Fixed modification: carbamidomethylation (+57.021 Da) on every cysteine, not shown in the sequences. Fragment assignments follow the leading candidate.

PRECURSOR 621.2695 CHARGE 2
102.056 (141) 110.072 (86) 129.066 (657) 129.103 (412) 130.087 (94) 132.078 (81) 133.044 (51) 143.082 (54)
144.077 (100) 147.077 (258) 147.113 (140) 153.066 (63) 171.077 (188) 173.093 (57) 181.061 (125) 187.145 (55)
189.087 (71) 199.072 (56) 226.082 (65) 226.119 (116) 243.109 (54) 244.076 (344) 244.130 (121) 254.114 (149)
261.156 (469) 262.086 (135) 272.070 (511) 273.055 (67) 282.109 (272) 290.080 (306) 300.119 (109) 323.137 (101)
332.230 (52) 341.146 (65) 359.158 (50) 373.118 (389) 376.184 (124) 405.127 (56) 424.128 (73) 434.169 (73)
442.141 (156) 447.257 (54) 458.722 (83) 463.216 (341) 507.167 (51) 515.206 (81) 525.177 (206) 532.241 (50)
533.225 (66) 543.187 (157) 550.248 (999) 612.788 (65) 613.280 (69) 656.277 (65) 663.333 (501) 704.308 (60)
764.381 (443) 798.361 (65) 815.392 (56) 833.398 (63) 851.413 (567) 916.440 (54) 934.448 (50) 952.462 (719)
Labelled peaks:
* 102.056 = a_1
* 129.103 = y_1-H2O
* 130.087 = y_1-NH3
* 133.044 = C(cam) immonium
* 147.113 = y_1
* 171.077 = internal TS-H2O
* 189.087 = internal TS
* 244.130 = y_2-NH3
* 261.156 = y_2
* 262.086 = a_2
* 272.070 = b_2-H2O
* 290.080 = b_2
* 359.158 = y_3-NH3
* 373.118 = b_3-H2O
* 376.184 = y_3
* 463.216 = y_4
* 532.241 = y_5-H2O
* 533.225 = y_5-NH3
* 550.248 = y_5
* 663.333 = y_6
* 764.381 = y_7
* 833.398 = y_8-H2O
* 851.413 = y_8
* 934.448 = y_9-H2O
* 952.462 = y_9
Matches: {"ECTSTLSSDNK": "firm, 99%"}
Modifications: only the fixed ones
Formula: C47H80N14O23S
Precursor error: +0.2 ppm
Measured neutral mass: 1240.524 Da
Order taken from the database: E1-C2

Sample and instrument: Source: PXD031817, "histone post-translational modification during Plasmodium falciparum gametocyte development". The specimen is from Plasmodium falciparum 3D7. Sample conditions: strain: 3D7; material: gametocytes; extract: acid-extracted histones, in-gel digest. The proteins were cleaved with trypsin. Acquisition instrument: Q Exactive Plus.